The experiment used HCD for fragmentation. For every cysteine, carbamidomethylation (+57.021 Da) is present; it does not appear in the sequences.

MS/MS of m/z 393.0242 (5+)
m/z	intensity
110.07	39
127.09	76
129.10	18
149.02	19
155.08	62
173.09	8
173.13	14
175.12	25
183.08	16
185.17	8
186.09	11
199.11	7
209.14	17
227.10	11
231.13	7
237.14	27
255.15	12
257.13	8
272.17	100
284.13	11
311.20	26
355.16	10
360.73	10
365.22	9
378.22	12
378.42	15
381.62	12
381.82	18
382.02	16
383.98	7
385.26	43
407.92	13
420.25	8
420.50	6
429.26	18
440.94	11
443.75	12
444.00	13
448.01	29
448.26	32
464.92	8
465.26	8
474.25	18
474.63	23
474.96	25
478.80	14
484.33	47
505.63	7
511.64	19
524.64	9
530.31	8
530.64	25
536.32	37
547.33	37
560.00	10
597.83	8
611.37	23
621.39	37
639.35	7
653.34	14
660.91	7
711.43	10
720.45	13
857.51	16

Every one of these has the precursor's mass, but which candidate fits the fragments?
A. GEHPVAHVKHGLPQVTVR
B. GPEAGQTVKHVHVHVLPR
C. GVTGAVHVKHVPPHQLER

Best fit: B
The matched b and y ions number 1 for A, 23 for B and 1 for C.

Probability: 0.99
Annotation: 272.17 -> y2, 127.09 -> a2, 155.08 -> b2, 484.33 -> y4, 385.26 -> y3, 110.07 -> imm H, 621.39 -> y5, 547.33 -> y9^2, 536.32 -> y14^3, 237.14 -> int. HV, 311.20 -> y5^2, 175.12 -> y1, 611.37 -> y10^2, 381.82 -> y17^5+i, 429.26 -> y7^2, 209.14 -> int. HV-CO, 857.51 -> y7, 382.02 -> y17^5+2i, 478.80 -> y8^2, 407.92 -> y10^3, 720.45 -> y6, 381.62 -> y17^5, 255.15 -> y2-NH3, 227.10 -> int. PE, 284.13 -> b3, 440.94 -> y11^3, 186.09 -> int. GQ, 360.73 -> y6^2, 355.16 -> b4, 711.43 -> y12^2, 560.00 -> y15^3, 365.22 -> y9^3, 257.13 -> int. AGQ, 199.11 -> int. PE-CO, 660.91 -> y11^2